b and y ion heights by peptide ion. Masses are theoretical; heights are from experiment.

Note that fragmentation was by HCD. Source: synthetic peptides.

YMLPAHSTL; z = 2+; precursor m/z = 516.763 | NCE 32
132.102 4 y1
233.150 2 y2
295.111 100 b2
313.169 9 y6^2+
320.182 1 y3
357.176 1 b6^2+
369.711 7 y7^2+
400.692 1 b7^2+
408.195 4 b3
435.231 1 y8^2+
457.241 27 y4
505.248 1 b4
528.278 7 y5
576.285 1 b5
625.330 83 y6
713.344 1 b6
738.414 55 y7
800.376 1 b7
869.455 7 y8
901.424 1 b8

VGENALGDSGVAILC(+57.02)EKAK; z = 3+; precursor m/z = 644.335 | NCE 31
147.113 42 y1
157.097 26 b2
218.150 8 y2
286.140 22 b3
346.245 9 y3
466.765 16 y8^2+
471.220 25 b5
475.287 7 y4
584.304 22 b6
588.326 21 y11^2+
635.318 71 y5
674.350 100 y13^2+
730.893 74 y14^2+
748.402 66 y6
766.411 43 y15^2+
823.433 28 y16^2+
861.486 31 y7
887.954 32 y17^2+
900.406 17 b10
916.465 57 y18^2+
932.523 50 y8
1175.645 12 y11
1347.694 20 y13

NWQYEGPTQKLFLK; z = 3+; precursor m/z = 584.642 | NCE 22
147.113 4 y1
260.197 1 y2
301.130 24 b2
407.265 2 y3
429.188 9 b3
487.805 2 y8^2+
516.316 18 y9^2+
580.837 15 y10^2+
592.251 2 b4
662.369 55 y11^2+
721.294 1 b5
726.398 100 y12^2+
819.438 7 y13^2+
1031.625 2 y9
1160.667 1 y10

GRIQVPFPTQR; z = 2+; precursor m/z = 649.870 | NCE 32
175.119 42 y1
214.130 15 b2
303.178 5 y2
326.200 6 b6^2+
327.214 8 b3
373.203 2 y6^2+
399.735 2 b7^2+
404.225 1 y3
448.261 2 b8^2+
455.272 10 b4
501.278 14 y4
554.341 26 b5
621.359 4 y10^2+
648.346 5 y5
651.394 3 b6
745.399 100 y6
798.462 50 b7
844.468 17 y7
972.526 15 y8
996.562 8 b9
1085.610 23 y9
1124.621 14 b10

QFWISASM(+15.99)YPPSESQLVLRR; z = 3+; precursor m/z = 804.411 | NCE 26
175.119 7 y1
276.134 15 b2
462.214 18 b3
641.367 18 y11^2+
662.330 6 b5
722.899 11 y12^2+
796.417 25 y13^2+
839.933 28 y14^2+
875.451 32 y15^2+
918.967 100 y16^2+
975.509 34 y17^2+
1068.549 36 y18^2+